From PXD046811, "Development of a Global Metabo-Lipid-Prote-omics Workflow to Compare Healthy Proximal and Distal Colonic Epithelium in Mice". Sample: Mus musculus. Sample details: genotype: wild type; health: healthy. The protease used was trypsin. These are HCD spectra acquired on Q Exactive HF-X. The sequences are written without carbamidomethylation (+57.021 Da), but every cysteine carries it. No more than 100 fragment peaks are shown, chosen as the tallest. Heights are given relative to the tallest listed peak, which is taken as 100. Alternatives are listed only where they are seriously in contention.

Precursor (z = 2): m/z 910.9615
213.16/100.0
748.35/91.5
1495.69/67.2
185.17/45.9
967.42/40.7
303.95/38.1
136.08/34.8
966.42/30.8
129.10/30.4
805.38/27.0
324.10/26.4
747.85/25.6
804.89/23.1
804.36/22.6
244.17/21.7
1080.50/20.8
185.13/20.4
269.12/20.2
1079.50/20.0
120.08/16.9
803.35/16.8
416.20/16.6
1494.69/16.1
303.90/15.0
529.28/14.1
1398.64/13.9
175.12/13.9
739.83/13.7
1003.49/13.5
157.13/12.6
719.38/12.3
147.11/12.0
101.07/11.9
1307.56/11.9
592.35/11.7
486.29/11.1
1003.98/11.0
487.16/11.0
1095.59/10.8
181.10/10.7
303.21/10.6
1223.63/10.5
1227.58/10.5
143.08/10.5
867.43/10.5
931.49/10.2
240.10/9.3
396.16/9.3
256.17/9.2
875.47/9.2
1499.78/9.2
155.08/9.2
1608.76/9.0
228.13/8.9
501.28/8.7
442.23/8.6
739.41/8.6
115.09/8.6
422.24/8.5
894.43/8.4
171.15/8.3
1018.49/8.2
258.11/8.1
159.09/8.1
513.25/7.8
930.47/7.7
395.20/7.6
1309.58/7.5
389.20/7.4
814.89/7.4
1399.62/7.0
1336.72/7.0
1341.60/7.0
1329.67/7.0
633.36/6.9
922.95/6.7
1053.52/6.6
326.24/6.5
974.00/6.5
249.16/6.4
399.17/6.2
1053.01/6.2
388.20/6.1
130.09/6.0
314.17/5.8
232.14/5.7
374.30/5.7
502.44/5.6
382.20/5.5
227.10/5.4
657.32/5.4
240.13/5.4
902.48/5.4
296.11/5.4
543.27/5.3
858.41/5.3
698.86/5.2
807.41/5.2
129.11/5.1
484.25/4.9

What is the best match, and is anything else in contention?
{"IVLPGN[+0.9840]FLYCTFYGR": "very high"}

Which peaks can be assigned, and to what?
120.08 = imm. F; 136.08 = imm. Y; 175.12 = y1; 185.17 = a2; 213.16 = b2; 232.14 = y2; 326.24 = b3; 395.20 = y3; 739.83 = y12-NH3^2+; 748.35 = y12^2+; 803.35 = y6; 804.89 = y13^2+; 966.42 = y7; 1079.50 = y8; 1080.50 = y8 isotope; 1341.60 = y10; 1398.64 = y11; 1495.69 = y12; 1608.76 = y13

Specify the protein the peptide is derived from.
ATPase family gene 2 protein homolog A (Afg2a, Q3UMC0), residues 171 to 185.

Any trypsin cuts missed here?
None were missed.

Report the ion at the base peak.
m/z 213.16: b2, the first 2 residues (IV), charge 1+.